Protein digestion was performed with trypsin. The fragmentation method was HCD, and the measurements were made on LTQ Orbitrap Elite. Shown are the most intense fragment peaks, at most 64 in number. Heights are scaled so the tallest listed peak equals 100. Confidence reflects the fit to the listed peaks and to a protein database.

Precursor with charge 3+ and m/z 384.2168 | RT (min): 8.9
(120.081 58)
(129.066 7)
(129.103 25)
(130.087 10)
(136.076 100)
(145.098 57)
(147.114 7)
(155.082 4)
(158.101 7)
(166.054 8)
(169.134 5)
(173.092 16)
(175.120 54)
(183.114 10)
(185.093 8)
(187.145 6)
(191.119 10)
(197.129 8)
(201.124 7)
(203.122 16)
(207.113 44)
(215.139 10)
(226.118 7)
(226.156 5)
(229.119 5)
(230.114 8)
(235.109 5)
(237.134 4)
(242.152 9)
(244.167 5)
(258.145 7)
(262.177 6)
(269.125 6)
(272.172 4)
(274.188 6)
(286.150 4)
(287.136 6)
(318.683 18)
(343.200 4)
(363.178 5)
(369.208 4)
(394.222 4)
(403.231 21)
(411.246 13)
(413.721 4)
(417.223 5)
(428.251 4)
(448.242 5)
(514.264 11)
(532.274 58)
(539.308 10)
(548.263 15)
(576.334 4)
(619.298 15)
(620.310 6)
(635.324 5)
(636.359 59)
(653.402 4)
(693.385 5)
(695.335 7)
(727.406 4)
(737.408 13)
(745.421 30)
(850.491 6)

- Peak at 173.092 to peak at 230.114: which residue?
  Observed 57.022, residue mass 57.021, matched to glycine (G).

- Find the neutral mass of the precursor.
  1149.629 Da, from (m/z − 1.00728) × 3.

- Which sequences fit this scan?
  TAGALTPQHVR
Reliability: 0.99

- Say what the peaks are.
  y1 = 175.12; y2 = 274.19; y3 = 411.25; y4 = 539.31; y5 = 636.36; y5²⁺ = 318.68; y6 = 737.41; y6²⁺ = 369.21; y7 = 850.49; b2 = 173.09; b3 = 230.11; y3-NH3 = 394.22; b2-H2O = 155.08; a2 = 145.10; int. GAL = 242.15; int. GALT = 343.20; int. PQH = 363.18